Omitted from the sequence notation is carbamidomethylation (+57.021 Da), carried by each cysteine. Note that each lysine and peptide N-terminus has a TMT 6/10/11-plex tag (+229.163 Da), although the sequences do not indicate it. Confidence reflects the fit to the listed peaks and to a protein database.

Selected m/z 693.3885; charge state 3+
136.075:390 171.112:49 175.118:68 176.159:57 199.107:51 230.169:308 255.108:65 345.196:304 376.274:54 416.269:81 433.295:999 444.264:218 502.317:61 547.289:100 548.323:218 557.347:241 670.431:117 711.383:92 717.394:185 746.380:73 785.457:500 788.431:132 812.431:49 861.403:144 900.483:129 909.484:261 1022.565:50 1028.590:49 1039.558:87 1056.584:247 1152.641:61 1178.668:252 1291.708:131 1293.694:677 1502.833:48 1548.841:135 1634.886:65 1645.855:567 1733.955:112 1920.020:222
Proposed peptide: DVIIDDRLPTYN(deam)GK [very strong]
Mods: deamidation on N12
Theoretical neutral mass: 2077.1461 Da
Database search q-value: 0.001
Observed mass: 2077.144 Da
Marked peaks: {"433.295": "y(2)", "1293.694": "y(9)", "1645.855": "b(12)", "785.457": "b(5)", "136.075": "imm. Y", "230.169": "whole tag", "345.196": "b(1)", "909.484": "y(6)", "1178.668": "y(8)", "1056.584": "b(7)", "557.347": "b(3)", "548.323": "y(3)", "444.264": "b(2)", "900.483": "b(6)", "670.431": "b(4)", "1733.955": "y(13)", "711.383": "y(4)", "1039.558": "b(7)-NH3", "416.269": "a(2)", "1634.886": "y(12)", "1152.641": "b(8)-NH3", "376.274": "y(1)", "199.107": "int. PT", "1022.565": "y(7)", "812.431": "y(5)", "171.112": "int. PT-CO", "1028.590": "a(7)"}

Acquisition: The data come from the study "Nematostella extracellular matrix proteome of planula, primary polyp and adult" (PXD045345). The sample was sourced from Nematostella vectensis. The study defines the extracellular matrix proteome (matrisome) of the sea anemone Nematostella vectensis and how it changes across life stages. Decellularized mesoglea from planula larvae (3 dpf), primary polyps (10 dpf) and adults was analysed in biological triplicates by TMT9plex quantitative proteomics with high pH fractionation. Sample details: material: decellularized mesoglea (extracellular matrix). Digested with trypsin. The instrument was Q Exactive.